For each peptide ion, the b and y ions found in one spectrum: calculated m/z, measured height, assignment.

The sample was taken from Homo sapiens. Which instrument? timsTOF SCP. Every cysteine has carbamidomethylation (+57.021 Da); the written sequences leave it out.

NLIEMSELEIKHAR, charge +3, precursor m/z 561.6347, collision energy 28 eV
228.134, 0.52 (b2)
341.218, 0.30 (b3)
383.215, 0.39 (y3)
511.310, 0.35 (y4)
541.801, 0.36 (y9^2)
601.301, 0.38 (b5)
624.394, 0.32 (y5)
650.844, 1.00 (b11^2)
671.843, 0.54 (y11^2)
719.374, 0.54 (b12^2)
728.385, 0.50 (y12^2)
753.437, 0.42 (y6)
866.521, 0.22 (y7)
1342.678, 0.06 (y11)

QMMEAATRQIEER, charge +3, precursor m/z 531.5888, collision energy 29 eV
304.162, 0.30 (y2)
391.147, 0.19 (b3)
433.204, 0.29 (y3)
466.251, 0.32 (y7^2)
501.770, 0.52 (y8^2)
537.289, 0.56 (y9^2)
546.288, 0.13 (y4)
601.810, 0.47 (y10^2)
645.302, 0.08 (b11^2)
667.330, 1.00 (y11^2)
674.347, 0.15 (y5)
709.824, 0.14 (b12^2)
732.850, 0.30 (y12^2)
919.412, 0.10 (b8)
931.496, 0.08 (y7)

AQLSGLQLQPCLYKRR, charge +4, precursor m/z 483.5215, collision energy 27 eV
200.103, 0.52 (b2)
313.187, 0.28 (b3)
331.220, 0.19 (y2)
400.219, 0.39 (b4)
457.241, 0.54 (b5)
496.777, 1.00 (y7^2)
560.806, 0.94 (y8^2)
570.325, 0.38 (b6)
617.348, 0.08 (y9^2)
681.377, 0.30 (y10^2)
698.383, 0.23 (b7)
992.546, 0.14 (y7)

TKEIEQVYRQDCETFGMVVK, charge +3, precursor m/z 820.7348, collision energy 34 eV
230.150, 0.37 (b2)
345.250, 0.83 (y3)
359.193, 1.00 (b3)
472.277, 0.65 (b4)
533.312, 0.58 (y5)
535.754, 0.39 (y9^2)
574.309, 0.34 (b9^2)
601.319, 0.48 (b5)
680.380, 0.70 (y6)
695.852, 0.74 (b11^2)
729.378, 0.73 (b6)
735.347, 0.83 (y12^2)
781.428, 0.39 (y7)
816.879, 0.44 (y13^2)
828.446, 0.26 (b7)
840.388, 0.50 (b13^2)
866.413, 0.84 (y14^2)
890.912, 0.31 (b14^2)
994.964, 0.53 (y16^2)
1051.506, 0.88 (y17^2)
1058.477, 0.39 (b17^2)
1108.012, 0.09 (b18^2)
1185.528, 0.31 (y10)

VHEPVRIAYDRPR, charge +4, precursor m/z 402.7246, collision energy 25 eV
214.640, 1.00 (y3^2)
237.135, 0.59 (b2)
272.172, 0.48 (y2)
416.245, 0.69 (b7^2)
428.273, 0.29 (y3)
463.230, 0.42 (b4)
573.331, 0.27 (y9^2)
621.857, 0.41 (y10^2)
706.363, 0.27 (y5)
717.386, 0.27 (b12^2)
718.399, 0.31 (b6)
777.400, 0.30 (y6)

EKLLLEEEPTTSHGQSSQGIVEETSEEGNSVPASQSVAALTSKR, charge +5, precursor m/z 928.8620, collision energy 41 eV
371.229, 0.40 (b3)
390.246, 0.24 (y3)
484.313, 1.00 (b4)
491.294, 0.46 (y4)
492.766, 0.56 (b8^2)
597.397, 0.21 (b5)
604.378, 0.22 (y5)
609.844, 0.97 (y12^2)
642.340, 0.08 (b11^2)
658.370, 0.44 (y13^2)
675.415, 0.21 (y6)
707.904, 0.68 (y14^2)
726.440, 0.37 (b6)
746.452, 0.09 (y7)
751.420, 0.38 (y15^2)
836.952, 0.98 (y17^2)
845.520, 0.43 (y8)
846.926, 0.44 (b15^2)
932.552, 0.35 (y9)
984.525, 0.44 (b8)
997.987, 0.38 (b18^2)
1009.511, 0.24 (y20^2)
1026.498, 0.41 (b19^2)
1060.611, 0.33 (y10)
1083.040, 0.84 (b20^2)
1218.680, 0.35 (y12)
1315.733, 0.09 (y13)

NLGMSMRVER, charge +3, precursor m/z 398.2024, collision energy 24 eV
304.162, 0.33 (y2)
345.689, 0.36 (y5^2)
389.205, 0.37 (y6^2)
403.230, 0.52 (y3)
454.726, 0.29 (y7^2)
483.236, 1.00 (y8^2)
539.778, 0.38 (y9^2)
690.372, 0.19 (y5)

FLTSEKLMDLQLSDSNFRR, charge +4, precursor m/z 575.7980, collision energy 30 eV
331.220, 0.41 (y2)
340.185, 0.96 (y5^2)
441.215, 0.88 (y7^2)
497.757, 1.00 (y8^2)
561.786, 0.67 (y9^2)
618.328, 0.65 (y10^2)
675.842, 0.79 (y11^2)
679.363, 0.27 (y5)
741.362, 0.67 (y12^2)
794.390, 0.19 (y6)
797.904, 0.63 (y13^2)
1065.529, 0.19 (b9)
1122.565, 0.19 (y9)

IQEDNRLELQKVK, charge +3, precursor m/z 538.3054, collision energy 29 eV
242.150, 0.02 (b2)
246.181, 0.15 (y2)
371.193, 0.18 (b3)
372.734, 0.15 (y6^2)
374.276, 0.18 (y3)
499.749, 0.32 (b8^2)
502.335, 0.15 (y4)
564.348, 0.26 (y9^2)
615.419, 0.15 (y5)
621.862, 0.19 (y10^2)
684.367, 0.02 (b11^2)
686.383, 1.00 (y11^2)
733.902, 0.13 (b12^2)
744.461, 0.12 (y6)
750.412, 0.51 (y12^2)
756.363, 0.10 (b6)
857.545, 0.11 (y7)
869.448, 0.02 (b7)
998.490, 0.17 (b8)
1013.647, 0.22 (y8)